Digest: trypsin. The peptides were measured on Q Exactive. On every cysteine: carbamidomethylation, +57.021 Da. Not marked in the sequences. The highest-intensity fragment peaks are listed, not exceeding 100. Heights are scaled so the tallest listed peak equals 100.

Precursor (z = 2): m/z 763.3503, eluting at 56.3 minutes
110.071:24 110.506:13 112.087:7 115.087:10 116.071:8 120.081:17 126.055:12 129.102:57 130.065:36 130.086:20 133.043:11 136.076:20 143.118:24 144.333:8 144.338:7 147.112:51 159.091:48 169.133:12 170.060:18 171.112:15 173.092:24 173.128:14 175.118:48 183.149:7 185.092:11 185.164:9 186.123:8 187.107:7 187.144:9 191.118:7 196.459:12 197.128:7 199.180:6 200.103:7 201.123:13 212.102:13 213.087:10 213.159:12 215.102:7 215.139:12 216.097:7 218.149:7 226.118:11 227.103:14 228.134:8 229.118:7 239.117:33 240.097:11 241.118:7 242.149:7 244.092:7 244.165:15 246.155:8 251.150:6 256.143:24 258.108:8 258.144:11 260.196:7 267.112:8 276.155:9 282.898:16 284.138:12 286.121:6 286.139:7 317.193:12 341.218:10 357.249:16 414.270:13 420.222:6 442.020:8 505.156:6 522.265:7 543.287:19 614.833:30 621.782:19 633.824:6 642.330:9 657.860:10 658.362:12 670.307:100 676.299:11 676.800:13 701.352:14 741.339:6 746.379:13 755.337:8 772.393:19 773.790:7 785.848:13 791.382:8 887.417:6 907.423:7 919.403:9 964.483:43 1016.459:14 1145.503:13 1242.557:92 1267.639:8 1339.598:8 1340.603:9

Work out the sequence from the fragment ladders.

The precursor is at m/z 763.3503, its charge is 2+, and its neutral mass is 1524.686 Da.

y ions, from the C-terminus, starting at water plus a proton (19.018):
y1 175.118: +156.100 = R
y2 246.155: +71.037 = A
y3 317.193: +71.038 = A
y5 543.287: +226.094 = possibly E + P (order not shown)
y7 701.352: +158.065 = possibly A + S, or G + T (order not shown)
y8 772.393: +71.041 = A
y9 887.417: +115.024 = D
y10 1016.459: +129.042 = E
y11 1145.503: +129.044 = E
y12 1242.557: +97.054 = P
y13 1339.598: +97.041 = P
From the last y ion to the intact peptide (MH+): 186.10 = W

So far the sequence reads WPPEEDA[158.065 Da][226.094 Da]AAR, with masses in place of the unread parts.

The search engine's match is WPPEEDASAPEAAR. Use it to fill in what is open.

- SA: calculated 158.069, observed 158.065
- PE: calculated 226.095, observed 226.094
Whole peptide: calculated 1524.684 Da, measured 1524.686.

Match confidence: 0.99
Peak identities:
R-NH3 immonium	112.087
W immonium	159.091
y1	175.118
y2	246.155
a2	256.143
b2	284.138
y3	317.193
y5	543.287
y12(2+)	621.782
y13(2+)	670.307
y7	701.352
y8	772.393
y9	887.417
y10	1016.459
y11	1145.503
y12	1242.557
y13	1339.598
y13 iso1	1340.603